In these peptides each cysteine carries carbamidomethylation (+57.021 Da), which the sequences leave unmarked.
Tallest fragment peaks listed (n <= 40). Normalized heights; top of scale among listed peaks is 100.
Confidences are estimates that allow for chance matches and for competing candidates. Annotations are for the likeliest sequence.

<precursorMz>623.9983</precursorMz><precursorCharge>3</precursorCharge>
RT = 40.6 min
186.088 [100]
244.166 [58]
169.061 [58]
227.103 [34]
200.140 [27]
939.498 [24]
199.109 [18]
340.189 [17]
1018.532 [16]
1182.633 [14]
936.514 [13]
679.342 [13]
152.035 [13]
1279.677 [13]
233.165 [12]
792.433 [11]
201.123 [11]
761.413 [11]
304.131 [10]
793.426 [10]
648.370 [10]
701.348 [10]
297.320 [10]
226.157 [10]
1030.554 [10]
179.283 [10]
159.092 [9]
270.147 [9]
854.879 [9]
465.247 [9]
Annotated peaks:
mz,ion
244.166,y2+
936.514,y8+
1182.633,y10+
648.370,y11++
761.413,y13++
186.088,b2+
169.061,b2-NH3+
199.109,PE-CO internal
227.103,PE internal
340.189,PEL internal
465.247,DVLH internal
701.348,PELFVD internal
Peptide call: GQYPELFVDDVLHIPK
Estimated confidence: good
Modifications: none
Monoisotopic mass: 1868.9672 Da
Precursor error: +3.1 ppm
Cleavages seen: 6 of 15
Observed mass: 1868.973 Da
Order not fixed by the main ion series: G1-Q2, P4-E5, F7-V8, D9-I14, P15-K16

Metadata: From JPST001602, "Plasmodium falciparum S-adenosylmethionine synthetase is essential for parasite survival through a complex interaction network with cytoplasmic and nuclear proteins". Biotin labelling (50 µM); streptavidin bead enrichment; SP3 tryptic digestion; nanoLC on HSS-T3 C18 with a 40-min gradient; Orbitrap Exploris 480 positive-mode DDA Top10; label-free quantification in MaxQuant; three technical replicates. Recorded for this sample: organism: Plasmodium falciparum; strain: NF54; extract: streptavidin pull-down of biotinylated proteins; method: nanoLC-MS/MS Orbitrap Exploris 480 DDA positive mode. Protease for the digest: trypsin. For these spectra the fragmentation method was HCD.